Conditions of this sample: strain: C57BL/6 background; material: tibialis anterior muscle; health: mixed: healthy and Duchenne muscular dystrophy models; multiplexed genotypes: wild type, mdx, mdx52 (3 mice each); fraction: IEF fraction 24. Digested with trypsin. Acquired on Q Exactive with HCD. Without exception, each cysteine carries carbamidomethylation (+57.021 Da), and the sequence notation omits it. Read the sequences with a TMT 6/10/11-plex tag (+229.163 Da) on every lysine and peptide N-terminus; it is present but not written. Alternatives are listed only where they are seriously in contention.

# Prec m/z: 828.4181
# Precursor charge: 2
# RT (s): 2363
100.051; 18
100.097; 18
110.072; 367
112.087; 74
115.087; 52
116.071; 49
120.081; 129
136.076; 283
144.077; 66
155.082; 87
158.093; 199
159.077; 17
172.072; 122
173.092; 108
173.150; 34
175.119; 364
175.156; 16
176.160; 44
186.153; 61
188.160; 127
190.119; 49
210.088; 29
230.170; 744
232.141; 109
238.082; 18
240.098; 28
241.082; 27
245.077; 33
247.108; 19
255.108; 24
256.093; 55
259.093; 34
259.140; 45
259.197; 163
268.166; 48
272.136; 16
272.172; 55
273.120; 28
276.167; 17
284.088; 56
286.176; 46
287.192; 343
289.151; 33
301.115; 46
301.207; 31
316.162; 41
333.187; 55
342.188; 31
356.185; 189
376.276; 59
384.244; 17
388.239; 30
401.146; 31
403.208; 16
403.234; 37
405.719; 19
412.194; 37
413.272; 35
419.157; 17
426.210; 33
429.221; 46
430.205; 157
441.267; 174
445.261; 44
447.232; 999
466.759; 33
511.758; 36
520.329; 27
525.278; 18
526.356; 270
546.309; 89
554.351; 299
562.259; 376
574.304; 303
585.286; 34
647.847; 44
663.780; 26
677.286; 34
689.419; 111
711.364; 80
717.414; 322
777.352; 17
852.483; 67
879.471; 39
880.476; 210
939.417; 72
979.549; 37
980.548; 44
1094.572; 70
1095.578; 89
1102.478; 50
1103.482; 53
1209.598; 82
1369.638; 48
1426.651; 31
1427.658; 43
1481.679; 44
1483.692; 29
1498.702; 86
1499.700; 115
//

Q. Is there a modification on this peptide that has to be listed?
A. No reportable modification.

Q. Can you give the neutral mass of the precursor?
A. Take the m/z, subtract 1.00728, multiply what remains by 2, and you get 1654.822 Da.

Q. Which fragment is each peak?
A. 175.119 = y1 +R | 276.167 = y2 +T | 333.187 = y3 +G | 447.232 = y4 +N | 562.259 = y5 +D | 677.286 = y6 +D | 939.417 = y8 +YV | 1102.478 = y9 +Y | 1369.638 = y12 +PGL | 287.192 = b1 +G | 384.244 = b2 +P | 441.267 = b3 +G | 554.351 = b4 +L | 717.414 = b5 +Y | 880.476 = b6 +Y | 979.549 = b7 +V | 1094.572 = b8 +D | 1209.598 = b9 +D | 158.093 = y1-NH3 | 259.140 = y2-NH3 | 316.162 = y3-NH3 | 429.221 = y4-H2O | 430.205 = y4-NH3 | 259.197 = a1 | 413.272 = a3 | 526.356 = a4 | 689.419 = a5 | 852.483 = a6 | 144.077 = internal NG-CO | 155.082 = internal PG | 159.077 = internal GT | 172.072 = internal NG | 255.108 = internal NGT-H2O | 268.166 = internal PGL | 273.120 = internal NGT | 112.087 = imm R-NH3 | 136.076 = imm Y | 230.170 = tag ion | 980.548 = b7 13C | 1095.578 = b8 13C | 1103.482 = y9 13C

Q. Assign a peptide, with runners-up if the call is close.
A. GPGLYYVDDNGTR
Reliability: 99%

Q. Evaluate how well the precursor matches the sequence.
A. The mass error is +3.8 ppm, as the calculated m/z is 828.4150.